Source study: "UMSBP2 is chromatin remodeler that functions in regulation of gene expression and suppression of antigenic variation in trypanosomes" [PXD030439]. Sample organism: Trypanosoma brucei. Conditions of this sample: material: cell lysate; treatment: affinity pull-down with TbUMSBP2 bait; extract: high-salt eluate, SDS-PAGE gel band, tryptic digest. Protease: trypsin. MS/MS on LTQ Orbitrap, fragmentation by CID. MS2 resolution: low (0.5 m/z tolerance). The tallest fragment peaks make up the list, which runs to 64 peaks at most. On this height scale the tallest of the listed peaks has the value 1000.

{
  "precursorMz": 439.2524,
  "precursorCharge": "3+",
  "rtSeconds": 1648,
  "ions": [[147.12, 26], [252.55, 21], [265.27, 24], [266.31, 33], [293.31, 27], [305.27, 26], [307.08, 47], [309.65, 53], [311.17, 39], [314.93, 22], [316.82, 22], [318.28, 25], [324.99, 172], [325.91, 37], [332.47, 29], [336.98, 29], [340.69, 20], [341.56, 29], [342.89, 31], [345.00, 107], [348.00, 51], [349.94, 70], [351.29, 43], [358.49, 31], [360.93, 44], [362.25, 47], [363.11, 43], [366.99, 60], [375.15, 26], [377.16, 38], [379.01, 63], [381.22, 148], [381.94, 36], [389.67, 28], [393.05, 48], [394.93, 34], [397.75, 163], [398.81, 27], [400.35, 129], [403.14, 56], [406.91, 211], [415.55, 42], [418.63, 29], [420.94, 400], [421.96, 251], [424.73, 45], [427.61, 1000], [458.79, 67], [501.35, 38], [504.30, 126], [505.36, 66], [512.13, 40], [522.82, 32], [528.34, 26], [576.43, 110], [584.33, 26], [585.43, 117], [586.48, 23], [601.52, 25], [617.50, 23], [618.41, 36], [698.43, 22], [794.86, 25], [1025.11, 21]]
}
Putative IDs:
  KASLPSNNPFLK (confidence 99%)
Modified residues: none | Chemical formula: C60H98N16O17 | Cleavages seen: 5 of 11 | Protein: Aconitate hydratase (Tb10.61.2880, Q388J9) | Precursor neutral mass: 1314.735 Da | Residues whose order the peaks leave open: K1-L4, P5-S6, P9-L11
Annotated peaks: 147.12: y1; 397.75: b8-H2O++; 400.35: b4; 406.91: b8++; 458.79: y8++; 504.30: y4; 576.43: b11-H2O++; 584.33: b6; 585.43: b11++ or y11-H2O++; 618.41: y5; 698.43: b7